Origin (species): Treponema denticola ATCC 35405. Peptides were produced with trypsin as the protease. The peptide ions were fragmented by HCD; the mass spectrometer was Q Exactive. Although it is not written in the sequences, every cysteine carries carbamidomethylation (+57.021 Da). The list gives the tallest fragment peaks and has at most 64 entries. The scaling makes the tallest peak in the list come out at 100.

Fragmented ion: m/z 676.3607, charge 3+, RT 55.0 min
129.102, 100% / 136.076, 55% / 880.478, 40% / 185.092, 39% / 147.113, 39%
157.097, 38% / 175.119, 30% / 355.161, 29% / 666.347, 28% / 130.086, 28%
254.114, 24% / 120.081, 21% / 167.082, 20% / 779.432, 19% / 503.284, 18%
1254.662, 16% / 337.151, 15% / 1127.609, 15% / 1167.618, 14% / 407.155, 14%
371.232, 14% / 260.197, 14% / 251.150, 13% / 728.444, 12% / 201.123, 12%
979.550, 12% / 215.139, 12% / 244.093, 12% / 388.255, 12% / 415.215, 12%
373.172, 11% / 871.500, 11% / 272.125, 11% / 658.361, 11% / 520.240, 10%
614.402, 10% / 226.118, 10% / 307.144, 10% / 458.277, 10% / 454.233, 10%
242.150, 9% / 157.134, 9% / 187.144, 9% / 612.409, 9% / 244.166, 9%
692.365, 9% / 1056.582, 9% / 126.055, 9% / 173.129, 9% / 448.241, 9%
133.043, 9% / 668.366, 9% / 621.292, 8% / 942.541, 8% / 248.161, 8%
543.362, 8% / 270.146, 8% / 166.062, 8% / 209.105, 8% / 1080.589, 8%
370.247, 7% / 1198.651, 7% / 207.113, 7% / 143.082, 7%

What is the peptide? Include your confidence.
- KYTEAVHAANAE(me)NAAALLR, probability 90%

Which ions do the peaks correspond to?
Imm-Y 136.08, y1 175.12, b7 2+ 415.22, y5 543.36, y6 614.40, y13 2+ 668.37, b6 692.37, y7 728.44, y8 871.50, y9 942.54, y10 1056.58, y11 1127.61, y12 1198.65